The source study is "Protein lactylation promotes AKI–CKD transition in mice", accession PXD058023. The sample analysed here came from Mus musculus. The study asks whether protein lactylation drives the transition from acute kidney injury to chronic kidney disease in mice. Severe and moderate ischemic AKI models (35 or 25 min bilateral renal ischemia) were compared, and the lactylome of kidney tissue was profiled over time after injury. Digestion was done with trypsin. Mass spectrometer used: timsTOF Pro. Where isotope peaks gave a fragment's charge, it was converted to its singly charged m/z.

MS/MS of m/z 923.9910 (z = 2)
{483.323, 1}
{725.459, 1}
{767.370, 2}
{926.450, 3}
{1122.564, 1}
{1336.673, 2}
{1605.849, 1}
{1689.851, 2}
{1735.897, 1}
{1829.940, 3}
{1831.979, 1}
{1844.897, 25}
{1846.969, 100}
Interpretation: LQGLVK(+86.04)EAFGSELQNK (confidence 0.35)
Observed mass: 1845.967 Da
Annotated peaks:
- 725.46: b_6
- 1122.56: y_10
- 1336.67: y_11
- 1605.85: y_14